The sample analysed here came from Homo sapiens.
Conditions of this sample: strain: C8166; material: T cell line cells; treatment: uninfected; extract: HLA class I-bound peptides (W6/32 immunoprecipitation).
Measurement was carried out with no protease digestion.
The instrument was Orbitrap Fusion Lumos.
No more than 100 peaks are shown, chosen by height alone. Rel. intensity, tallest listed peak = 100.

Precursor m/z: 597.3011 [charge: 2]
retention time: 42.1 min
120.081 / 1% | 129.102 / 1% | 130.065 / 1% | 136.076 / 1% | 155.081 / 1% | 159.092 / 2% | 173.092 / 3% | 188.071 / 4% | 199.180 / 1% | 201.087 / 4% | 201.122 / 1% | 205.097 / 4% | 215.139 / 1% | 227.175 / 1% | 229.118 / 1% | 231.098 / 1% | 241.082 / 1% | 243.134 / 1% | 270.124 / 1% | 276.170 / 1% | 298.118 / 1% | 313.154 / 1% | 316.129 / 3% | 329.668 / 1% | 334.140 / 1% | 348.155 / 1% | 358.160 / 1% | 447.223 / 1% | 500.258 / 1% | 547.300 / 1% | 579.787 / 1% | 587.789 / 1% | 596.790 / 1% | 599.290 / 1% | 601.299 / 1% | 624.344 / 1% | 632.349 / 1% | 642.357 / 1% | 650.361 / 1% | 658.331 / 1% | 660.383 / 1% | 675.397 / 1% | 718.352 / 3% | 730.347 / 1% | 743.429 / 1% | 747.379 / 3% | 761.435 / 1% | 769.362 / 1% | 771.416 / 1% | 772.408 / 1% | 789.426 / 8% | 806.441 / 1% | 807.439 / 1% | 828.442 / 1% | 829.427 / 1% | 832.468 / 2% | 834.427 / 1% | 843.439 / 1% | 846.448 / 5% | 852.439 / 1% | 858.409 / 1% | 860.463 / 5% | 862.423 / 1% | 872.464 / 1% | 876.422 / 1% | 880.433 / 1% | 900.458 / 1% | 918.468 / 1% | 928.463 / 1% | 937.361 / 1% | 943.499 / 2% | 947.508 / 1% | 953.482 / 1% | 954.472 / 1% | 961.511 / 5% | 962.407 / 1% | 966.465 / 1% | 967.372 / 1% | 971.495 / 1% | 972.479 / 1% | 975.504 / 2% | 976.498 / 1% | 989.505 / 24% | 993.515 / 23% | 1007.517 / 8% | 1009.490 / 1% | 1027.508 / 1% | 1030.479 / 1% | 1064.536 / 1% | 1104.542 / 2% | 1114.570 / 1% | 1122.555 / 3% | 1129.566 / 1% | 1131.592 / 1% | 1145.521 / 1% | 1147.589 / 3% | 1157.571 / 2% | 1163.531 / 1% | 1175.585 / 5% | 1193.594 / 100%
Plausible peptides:
* AEFKRDLEW (99%)
PTMs: none | Molecular formula: C55H80N14O16 | Precursor error: -0.0 ppm | Matched intensity: 77% | Protein match: Probable rRNA-processing protein EBP2 (EBNA1BP2, Q99848) | Residues: 58-66 | Protein's organism: Homo sapiens | Measured neutral mass: 1192.588 Da | Order not shown by the fragments: none
Identified fragments: 120.081 F immonium, 159.092 W immonium, 173.092 a2, 201.087 b2, 205.097 y1, 316.129 y2-H2O, 334.140 y2, 348.155 b3, 358.160 internal DLE, 447.223 y3, 547.300 internal FKRD, 632.349 b5, 718.352 y5, 730.347 b6-NH3, 747.379 b6, 828.442 y6-H2O, 829.427 y6-NH3, 832.468 a7, 843.439 b7-NH3, 846.448 y6, 860.463 b7, 961.511 a8, 971.495 b8-H2O, 972.479 b8-NH3, 975.504 y7-H2O, 989.505 b8, 993.515 y7, 1104.542 y8-H2O, 1122.555 y8, 1193.594 precursor